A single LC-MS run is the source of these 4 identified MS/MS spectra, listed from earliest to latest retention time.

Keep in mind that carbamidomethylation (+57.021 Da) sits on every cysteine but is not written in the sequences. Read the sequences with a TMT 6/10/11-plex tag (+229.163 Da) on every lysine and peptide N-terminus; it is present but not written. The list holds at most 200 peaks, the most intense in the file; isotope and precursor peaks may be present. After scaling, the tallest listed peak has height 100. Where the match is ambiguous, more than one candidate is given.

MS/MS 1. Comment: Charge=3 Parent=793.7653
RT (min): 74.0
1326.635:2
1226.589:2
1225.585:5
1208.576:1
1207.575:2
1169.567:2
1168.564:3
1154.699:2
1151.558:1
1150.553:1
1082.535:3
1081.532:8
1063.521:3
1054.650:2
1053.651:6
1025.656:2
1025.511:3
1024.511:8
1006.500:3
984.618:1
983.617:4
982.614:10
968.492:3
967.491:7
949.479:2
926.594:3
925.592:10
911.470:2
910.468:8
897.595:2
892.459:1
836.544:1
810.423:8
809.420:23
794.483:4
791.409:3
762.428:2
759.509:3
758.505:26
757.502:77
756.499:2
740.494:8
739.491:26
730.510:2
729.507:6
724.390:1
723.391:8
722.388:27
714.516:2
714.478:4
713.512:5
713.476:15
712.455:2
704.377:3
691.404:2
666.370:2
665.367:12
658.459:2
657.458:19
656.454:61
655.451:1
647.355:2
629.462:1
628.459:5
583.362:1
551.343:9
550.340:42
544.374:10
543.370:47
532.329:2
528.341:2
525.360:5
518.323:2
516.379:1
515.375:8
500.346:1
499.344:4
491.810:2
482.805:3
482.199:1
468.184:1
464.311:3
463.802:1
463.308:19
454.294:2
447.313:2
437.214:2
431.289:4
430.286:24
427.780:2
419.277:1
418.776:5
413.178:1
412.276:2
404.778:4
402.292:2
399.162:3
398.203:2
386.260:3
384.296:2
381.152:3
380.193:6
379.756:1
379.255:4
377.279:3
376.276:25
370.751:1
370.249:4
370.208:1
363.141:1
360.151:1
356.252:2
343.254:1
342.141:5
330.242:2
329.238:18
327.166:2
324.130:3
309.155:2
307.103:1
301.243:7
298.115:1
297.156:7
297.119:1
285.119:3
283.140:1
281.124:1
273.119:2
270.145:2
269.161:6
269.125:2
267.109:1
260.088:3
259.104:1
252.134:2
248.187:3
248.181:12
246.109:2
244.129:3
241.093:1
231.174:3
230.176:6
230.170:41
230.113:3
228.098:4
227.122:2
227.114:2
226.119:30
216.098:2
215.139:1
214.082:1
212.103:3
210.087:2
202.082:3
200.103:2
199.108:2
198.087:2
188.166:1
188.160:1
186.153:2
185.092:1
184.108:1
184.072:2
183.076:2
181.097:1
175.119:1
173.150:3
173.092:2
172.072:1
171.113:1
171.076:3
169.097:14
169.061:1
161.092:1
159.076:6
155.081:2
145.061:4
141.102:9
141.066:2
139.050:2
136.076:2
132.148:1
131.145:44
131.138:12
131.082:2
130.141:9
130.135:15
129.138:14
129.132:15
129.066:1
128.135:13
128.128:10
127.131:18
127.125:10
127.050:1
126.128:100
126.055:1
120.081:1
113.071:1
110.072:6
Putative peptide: VTLLTPAGATGSGGGTSGDSSK
Confidence in the match: 0.99
Modified residues: only the fixed ones; Calculated monoisotopic mass: 2378.2695 Da; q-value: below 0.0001; Neutral mass: 2378.274 Da
Fragment annotation:
tag reporter	126.128
internal GS-H2O	127.050
tag reporter	127.125
tag reporter	127.131
tag reporter	128.128
tag reporter	128.135
internal AG	129.066
tag reporter	129.132
tag reporter	129.138
tag reporter	130.135
tag reporter	130.141
internal TG-CO	131.082
tag reporter	131.138
tag reporter	131.145
tag reporter isotope	132.148
internal TG-H2O	141.066
internal PA-CO	141.102
internal GS	145.061
internal AT-H2O	155.081
internal TG	159.076
internal PA	169.097
internal TP-CO	171.113
internal GGG	172.072
internal AT	173.092
internal TP-H2O	181.097
internal GSG-H2O	184.072
internal GGT-H2O	198.087
internal TP	199.108
internal AGA	200.103
internal GSG	202.082
internal GAT-H2O	212.103
internal TL	215.139
internal GGT	216.098
internal PAG	226.119
internal PAG isotope	227.122
internal TGS-H2O	228.098
internal GAT	230.113
tag ion	230.170
tag ion isotope	231.174
internal TGS	246.109
internal TPA-H2O	252.134
internal GSGG	259.104
internal SGD	260.088
internal TPA	270.145
internal GGGT	273.119
internal PAGA	297.156
a1	301.243
internal TPAG	327.166
b1	329.238
b1 isotope	330.242
y1	376.276
y1 isotope	377.279
internal PAGAT	398.203
a2	402.292
b2-H2O	412.276
b2	430.286
b2 isotope	431.289
y2	463.308
y2 isotope	464.311
a3	515.375
a3 isotope	516.379
b3-H2O	525.360
y3-H2O	532.329
b3	543.370
b3 isotope	544.374
y3	550.340
y3 isotope	551.343
a4	628.459
a4 isotope	629.462
y4-H2O	647.355
b4	656.454
b4 isotope	657.458
b4 2nd isotope	658.459
y4	665.367
y4 isotope	666.370
y5-H2O	704.377
y5	722.388
y5 isotope	723.391
y5 2nd isotope	724.390
a5	729.507
a5 isotope	730.510
b5-H2O	739.491
b5-H2O isotope	740.494
b5	757.502
b5 isotope	758.505
b5 2nd isotope	759.509
y6-H2O	791.409
y6	809.420
y6 isotope	810.423
b6-H2O	836.544
y7-H2O	892.459
a7	897.595
y7	910.468
y7 isotope	911.470
b7	925.592
b7 isotope	926.594
y8-H2O	949.479
y8	967.491
y8 isotope	968.492
b8	982.614
b8 isotope	983.617
b8 2nd isotope	984.618
y9-H2O	1006.500
y9	1024.511
y9 isotope	1025.511
a9	1025.656
b9	1053.651
b9 isotope	1054.650
y10-H2O	1063.521
y10	1081.532
y10 isotope	1082.535
y11-H2O	1150.553
y11-H2O isotope	1151.558
b10	1154.699
y11	1168.564
y11 isotope	1169.567
y12-H2O	1207.575
y12-H2O isotope	1208.576
y12	1225.585
y12 isotope	1226.589
y13	1326.635

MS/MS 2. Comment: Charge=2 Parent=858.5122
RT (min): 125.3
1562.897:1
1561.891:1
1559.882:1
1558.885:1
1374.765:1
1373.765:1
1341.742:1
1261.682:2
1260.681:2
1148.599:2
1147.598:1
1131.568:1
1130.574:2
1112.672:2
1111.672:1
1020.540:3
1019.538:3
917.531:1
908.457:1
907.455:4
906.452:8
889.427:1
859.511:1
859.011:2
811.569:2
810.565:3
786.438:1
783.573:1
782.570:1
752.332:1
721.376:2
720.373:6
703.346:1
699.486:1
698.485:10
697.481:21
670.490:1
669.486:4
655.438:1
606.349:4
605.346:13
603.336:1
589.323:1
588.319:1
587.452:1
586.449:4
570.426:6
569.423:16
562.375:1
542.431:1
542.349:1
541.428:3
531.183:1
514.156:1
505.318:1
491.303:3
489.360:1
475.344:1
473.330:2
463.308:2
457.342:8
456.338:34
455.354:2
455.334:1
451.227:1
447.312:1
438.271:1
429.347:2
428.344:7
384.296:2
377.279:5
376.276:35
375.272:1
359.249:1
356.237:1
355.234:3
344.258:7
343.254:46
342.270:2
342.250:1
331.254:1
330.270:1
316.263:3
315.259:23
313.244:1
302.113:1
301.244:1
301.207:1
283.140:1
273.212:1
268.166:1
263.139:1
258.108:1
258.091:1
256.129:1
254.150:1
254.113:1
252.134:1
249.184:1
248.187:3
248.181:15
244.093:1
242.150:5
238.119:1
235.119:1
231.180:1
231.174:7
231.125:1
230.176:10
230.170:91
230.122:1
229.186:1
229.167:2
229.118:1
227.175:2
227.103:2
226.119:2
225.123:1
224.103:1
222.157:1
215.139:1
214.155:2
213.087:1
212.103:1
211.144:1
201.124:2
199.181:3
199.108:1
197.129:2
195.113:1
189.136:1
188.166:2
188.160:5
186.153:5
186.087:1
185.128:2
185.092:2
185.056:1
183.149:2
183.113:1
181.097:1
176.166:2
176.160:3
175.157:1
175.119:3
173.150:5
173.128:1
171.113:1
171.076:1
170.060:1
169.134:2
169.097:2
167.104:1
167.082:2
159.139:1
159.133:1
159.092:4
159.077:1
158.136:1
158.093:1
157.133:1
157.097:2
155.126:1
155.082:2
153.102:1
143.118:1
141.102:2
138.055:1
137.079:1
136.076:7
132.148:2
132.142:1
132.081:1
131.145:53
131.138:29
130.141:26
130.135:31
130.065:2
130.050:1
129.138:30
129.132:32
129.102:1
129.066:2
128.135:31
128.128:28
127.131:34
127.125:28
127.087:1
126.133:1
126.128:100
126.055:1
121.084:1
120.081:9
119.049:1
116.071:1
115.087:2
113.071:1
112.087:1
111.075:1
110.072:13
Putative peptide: LIIQIWDNDK
Confidence in the match: 0.99
Modified residues: only the fixed ones; Calculated monoisotopic mass: 1715.0024 Da; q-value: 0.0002; Neutral mass: 1715.010 Da
Fragment annotation:
tag reporter	126.128
tag reporter	126.133
tag reporter	127.125
tag reporter	127.131
tag reporter	128.128
tag reporter	128.135
tag reporter	129.132
tag reporter	129.138
tag reporter	130.135
tag reporter	130.141
tag reporter	131.138
tag reporter	131.145
tag reporter isotope	132.142
tag reporter isotope	132.148
imm(W)	159.092
internal II-CO	199.181
internal IQ-CO	214.155
internal II	227.175
tag ion	230.170
tag ion isotope	231.174
internal IQ	242.150
internal WD	302.113
a1	315.259
a1 isotope	316.263
b1	343.254
b1 isotope	344.258
internal IIQ	355.234
internal IIQ isotope	356.237
y1-NH3	359.249
y1	376.276
y1 isotope	377.279
a2	428.344
a2 isotope	429.347
b2	456.338
b2 isotope	457.342
y2	491.303
internal WDND	531.183
a3	541.428
a3 isotope	542.431
b3	569.423
b3 isotope	570.426
y3-NH3	588.319
y3-NH3 isotope	589.323
y3	605.346
y3 isotope	606.349
a4	669.486
a4 isotope	670.490
b4	697.481
b4 isotope	698.485
b4 2nd isotope	699.486
y4-NH3	703.346
y4	720.373
y4 isotope	721.376
a5	782.570
a5 isotope	783.573
b5	810.565
b5 isotope	811.569
y5-NH3	889.427
y5	906.452
y5 isotope	907.455
y5 2nd isotope	908.457
y6	1019.538
y6 isotope	1020.540
b7	1111.672
y7-NH3	1130.574
y7-NH3 isotope	1131.568
y7	1147.598
y7 isotope	1148.599
y8	1260.681
y8 isotope	1261.682
y9	1373.765

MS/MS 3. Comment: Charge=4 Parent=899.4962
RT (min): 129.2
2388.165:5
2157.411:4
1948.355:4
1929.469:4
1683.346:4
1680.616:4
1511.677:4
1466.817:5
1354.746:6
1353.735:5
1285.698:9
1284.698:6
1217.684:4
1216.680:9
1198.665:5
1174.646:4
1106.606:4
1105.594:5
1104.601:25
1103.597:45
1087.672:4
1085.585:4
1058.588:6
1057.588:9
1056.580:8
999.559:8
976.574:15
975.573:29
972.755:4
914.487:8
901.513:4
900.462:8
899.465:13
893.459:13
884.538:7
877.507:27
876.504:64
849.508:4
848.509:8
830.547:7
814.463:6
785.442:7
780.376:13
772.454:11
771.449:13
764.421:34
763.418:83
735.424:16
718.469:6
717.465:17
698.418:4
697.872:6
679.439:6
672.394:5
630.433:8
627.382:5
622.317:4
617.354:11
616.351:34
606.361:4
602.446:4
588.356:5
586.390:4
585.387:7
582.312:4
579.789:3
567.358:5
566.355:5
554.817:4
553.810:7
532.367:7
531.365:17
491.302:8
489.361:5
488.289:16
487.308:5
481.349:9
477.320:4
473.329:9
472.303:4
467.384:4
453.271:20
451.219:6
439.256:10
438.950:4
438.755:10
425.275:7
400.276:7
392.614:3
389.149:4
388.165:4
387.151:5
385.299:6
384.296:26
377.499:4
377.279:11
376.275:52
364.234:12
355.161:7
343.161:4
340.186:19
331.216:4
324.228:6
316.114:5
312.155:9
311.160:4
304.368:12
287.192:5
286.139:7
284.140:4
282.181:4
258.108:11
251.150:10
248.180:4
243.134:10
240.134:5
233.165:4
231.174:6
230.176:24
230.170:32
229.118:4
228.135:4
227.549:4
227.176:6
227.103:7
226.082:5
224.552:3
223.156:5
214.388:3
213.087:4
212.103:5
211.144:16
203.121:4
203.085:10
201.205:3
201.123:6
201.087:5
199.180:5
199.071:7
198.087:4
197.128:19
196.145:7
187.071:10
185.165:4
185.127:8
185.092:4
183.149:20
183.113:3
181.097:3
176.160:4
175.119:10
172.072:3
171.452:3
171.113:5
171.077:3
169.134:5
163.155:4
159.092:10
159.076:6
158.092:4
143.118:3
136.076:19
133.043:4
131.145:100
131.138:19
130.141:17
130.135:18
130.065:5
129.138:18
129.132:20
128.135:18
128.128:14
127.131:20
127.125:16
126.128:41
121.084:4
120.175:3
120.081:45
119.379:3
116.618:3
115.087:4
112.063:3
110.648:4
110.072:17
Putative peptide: GISEFIVMAADAEPLEIILHLPLLCEDK
Confidence in the match: 0.99
Modified residues: only the fixed ones; Calculated monoisotopic mass: 3593.9495 Da; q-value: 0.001; Neutral mass: 3593.956 Da
Fragment annotation:
imm(H)	110.072
imm(F)	120.081
imm(F) isotope	121.084
tag reporter	126.128
tag reporter	127.125
tag reporter	127.131
tag reporter	128.128
tag reporter	128.135
tag reporter	129.132
tag reporter	129.138
tag reporter	130.135
tag reporter	130.141
tag reporter	131.138
tag reporter	131.145
imm(C(cam))	133.043
tag ion	230.170
tag ion isotope	231.174
internal AAD	258.108
b1	287.192
internal DAE	316.114
internal LPL	324.228
internal EPL	340.186
internal ILH	364.234
y1	376.275
y1 isotope	377.279
internal ADAE	387.151
internal MAAD	389.149
b2	400.276
internal PLEI	453.271
internal IILH	477.320
b3	487.308
y2	491.302
internal PLEII	566.355
a4	588.356
b4	616.351
b4 isotope	617.354
internal PLEIIL	679.439
a5	735.424
b5	763.418
b5 isotope	764.421
y4	780.376
a6	848.509
a6 isotope	849.508
b6	876.504
b6 isotope	877.507
y5	893.459
b7	975.573
b7 isotope	976.574
y7-H2O	1085.585
y7	1103.597
y7 isotope	1104.601
y8-H2O	1198.665
y8	1216.680
y8 isotope	1217.684
y9	1353.735
y9 isotope	1354.746
y10	1466.817

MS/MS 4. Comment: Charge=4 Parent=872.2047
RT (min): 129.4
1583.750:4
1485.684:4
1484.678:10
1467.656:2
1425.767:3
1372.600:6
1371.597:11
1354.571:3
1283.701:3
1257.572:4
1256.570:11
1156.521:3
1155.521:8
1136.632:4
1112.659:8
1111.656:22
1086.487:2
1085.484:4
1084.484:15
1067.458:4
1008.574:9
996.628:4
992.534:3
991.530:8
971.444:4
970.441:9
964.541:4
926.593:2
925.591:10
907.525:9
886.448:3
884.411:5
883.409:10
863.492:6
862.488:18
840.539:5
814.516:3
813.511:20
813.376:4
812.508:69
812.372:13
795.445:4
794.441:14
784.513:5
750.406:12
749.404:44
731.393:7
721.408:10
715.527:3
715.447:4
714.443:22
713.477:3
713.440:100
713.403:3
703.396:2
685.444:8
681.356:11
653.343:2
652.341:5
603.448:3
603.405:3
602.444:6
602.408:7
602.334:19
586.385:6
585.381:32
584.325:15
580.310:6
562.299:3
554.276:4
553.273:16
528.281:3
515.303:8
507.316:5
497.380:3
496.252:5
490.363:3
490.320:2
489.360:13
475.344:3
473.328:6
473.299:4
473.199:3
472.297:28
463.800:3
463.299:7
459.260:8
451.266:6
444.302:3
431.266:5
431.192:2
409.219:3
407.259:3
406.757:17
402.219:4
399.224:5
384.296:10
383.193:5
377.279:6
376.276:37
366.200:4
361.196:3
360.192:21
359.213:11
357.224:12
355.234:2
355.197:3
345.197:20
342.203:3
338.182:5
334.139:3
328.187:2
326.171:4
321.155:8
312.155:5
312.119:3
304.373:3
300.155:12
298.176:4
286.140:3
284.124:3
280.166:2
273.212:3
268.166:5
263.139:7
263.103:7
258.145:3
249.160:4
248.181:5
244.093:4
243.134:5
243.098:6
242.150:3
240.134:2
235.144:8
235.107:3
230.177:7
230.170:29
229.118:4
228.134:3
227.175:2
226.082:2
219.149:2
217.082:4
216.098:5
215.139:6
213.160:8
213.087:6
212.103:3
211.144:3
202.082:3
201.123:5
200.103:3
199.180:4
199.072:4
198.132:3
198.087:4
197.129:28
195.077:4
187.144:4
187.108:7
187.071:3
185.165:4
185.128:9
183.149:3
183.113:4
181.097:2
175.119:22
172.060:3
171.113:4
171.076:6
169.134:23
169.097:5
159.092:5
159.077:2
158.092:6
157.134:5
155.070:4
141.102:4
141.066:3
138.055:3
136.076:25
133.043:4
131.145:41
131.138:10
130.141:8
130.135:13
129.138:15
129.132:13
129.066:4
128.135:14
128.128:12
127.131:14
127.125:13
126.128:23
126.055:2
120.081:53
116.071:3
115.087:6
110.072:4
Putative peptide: EILQVLADVFDAPVYVIDTANSACVGSAYR
Confidence in the match: 0.99
Modified residues: only the fixed ones; Calculated monoisotopic mass: 3484.7751 Da; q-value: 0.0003; Neutral mass: 3484.790 Da
Fragment annotation:
imm(F)	120.081
tag reporter	126.128
tag reporter	127.125
tag reporter	127.131
tag reporter	128.128
tag reporter	128.135
tag reporter	129.132
tag reporter	129.138
tag reporter	130.135
tag reporter	130.141
tag reporter	131.138
tag reporter	131.145
imm(C(cam))	133.043
imm(Y)	136.076
internal SA-H2O	141.066
internal AP-CO	141.102
internal LA-CO	157.134
y1-NH3	158.092
internal SA	159.077
internal AP	169.097
internal PV-CO	169.134
y1	175.119
internal LA	185.128
internal VL-CO	185.165
internal AD	187.071
internal PV	197.129
internal GSA-H2O	198.087
internal PV isotope	198.132
internal DT-H2O	199.072
internal IL-CO	199.180
internal ID-CO	201.123
internal NS	202.082
internal VL	213.160
internal GSA	216.098
internal DT	217.082
internal IL	227.175
internal QV	228.134
internal ID	229.118
tag ion	230.170
internal AY	235.107
internal VY-CO	235.144
internal LQ	242.150
internal FD	263.103
internal VY	263.139
internal APV	268.166
internal DAP	284.124
internal ADV	286.140
internal LAD	300.155
y2-NH3	321.155
internal VID	328.187
internal FDA	334.139
y2	338.182
internal ILQ	355.234
b1	359.213
internal PVY	360.192
internal PVY isotope	361.196
internal DAPV	383.193
internal VLAD	399.224
y3	409.219
internal FDAP	431.192
a2	444.302
internal PVYV	459.260
b2	472.297
b2 isotope	473.299
y4	496.252
y5	553.273
y5 isotope	554.276
b3	585.381
b3 isotope	586.385
y6	652.341
y6 isotope	653.343
a4	685.444
b4	713.440
b4 isotope	714.443
b4 2nd isotope	715.447
a5	784.513
y7	812.372
b5	812.508
y7 isotope	813.376
b5 isotope	813.511
b5 2nd isotope	814.516
y8	883.409
y8 isotope	884.411
b6	925.591
b6 isotope	926.593
y9	970.441
y9 isotope	971.444
b7	996.628
y10-NH3	1067.458
y10	1084.484
y10 isotope	1085.484
y10 2nd isotope	1086.487
b8	1111.656
b8 isotope	1112.659
y11	1155.521
y11 isotope	1156.521
y12	1256.570
y12 isotope	1257.572
y13-NH3	1354.571
y13	1371.597
y13 isotope	1372.600
y14-NH3	1467.656
y14	1484.678
y14 isotope	1485.684
y15	1583.750

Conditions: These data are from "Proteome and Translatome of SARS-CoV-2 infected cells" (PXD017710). Sample species: Homo sapiens. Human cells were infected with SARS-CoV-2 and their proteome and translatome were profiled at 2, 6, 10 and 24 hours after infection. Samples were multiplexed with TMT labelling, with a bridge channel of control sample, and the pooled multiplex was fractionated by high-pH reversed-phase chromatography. The sample: run type: fraction series; material: cells; fraction: 6. Cleaved with trypsin. Fragmentation: HCD; instrument: Q Exactive HF.